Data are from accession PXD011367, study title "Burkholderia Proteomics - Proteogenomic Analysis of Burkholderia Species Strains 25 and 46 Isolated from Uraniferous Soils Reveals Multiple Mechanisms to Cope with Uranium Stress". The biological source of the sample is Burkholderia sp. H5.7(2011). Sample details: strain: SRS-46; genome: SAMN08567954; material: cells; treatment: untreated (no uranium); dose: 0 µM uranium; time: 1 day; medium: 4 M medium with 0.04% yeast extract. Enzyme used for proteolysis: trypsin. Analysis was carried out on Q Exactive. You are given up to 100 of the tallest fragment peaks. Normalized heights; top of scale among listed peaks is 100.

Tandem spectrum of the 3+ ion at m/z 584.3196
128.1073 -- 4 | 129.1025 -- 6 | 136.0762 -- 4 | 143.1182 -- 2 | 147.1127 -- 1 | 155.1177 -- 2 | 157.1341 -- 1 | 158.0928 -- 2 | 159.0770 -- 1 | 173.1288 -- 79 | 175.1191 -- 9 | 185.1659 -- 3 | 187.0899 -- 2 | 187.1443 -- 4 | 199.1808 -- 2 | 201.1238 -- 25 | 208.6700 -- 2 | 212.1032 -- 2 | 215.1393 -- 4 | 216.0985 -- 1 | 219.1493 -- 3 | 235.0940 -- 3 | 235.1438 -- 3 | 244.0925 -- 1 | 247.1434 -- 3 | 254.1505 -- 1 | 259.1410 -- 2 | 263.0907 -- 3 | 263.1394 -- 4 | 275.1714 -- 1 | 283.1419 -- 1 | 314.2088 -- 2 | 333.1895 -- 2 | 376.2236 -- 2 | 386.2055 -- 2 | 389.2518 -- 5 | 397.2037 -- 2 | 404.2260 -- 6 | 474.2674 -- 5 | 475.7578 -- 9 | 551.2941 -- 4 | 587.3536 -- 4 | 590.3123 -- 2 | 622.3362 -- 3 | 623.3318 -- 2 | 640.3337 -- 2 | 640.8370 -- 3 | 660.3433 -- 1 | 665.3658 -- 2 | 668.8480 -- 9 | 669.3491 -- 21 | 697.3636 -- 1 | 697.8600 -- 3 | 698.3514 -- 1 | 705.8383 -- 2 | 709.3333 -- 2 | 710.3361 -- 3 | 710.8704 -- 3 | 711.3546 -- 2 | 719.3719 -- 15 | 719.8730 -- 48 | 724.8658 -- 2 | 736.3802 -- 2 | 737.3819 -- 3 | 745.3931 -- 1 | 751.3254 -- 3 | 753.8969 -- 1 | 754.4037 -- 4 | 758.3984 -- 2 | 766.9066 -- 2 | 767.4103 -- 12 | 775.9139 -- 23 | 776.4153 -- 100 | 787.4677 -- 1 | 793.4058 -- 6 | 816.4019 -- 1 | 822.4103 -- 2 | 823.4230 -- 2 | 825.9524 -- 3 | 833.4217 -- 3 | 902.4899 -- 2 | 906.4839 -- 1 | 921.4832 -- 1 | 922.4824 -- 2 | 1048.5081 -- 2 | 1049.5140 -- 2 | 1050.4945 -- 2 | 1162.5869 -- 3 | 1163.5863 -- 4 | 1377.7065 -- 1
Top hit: TVLTGTLDREFELTR (prob. 99%)
Mods: none
Elemental formula: C76H127N21O26
Monoisotopic mass: 1749.9261 Da
Error: +6.2 ppm
Intensity explained: 35%
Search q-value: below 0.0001
Stretches of unproven order: T1-V2, T6-D8, R9-E10, F11-E12, L13-T14
Explained peaks: y1-NH3 at 158.0928 | a2 at 173.1288 | y1 at 175.1191 | b2 at 201.1238 | y2-NH3 at 259.1410 | b3 at 314.2088 | y3 at 389.2518 | y7++ at 475.7578 | y10++ at 640.3337 | y5 at 665.3658 | y11++ at 668.8480 | y12++ at 719.3719 | y13-H2O++ at 766.9066 | y13++ at 775.9139 | y8-NH3 at 1048.5081 | y8-NH3 isotope at 1049.5140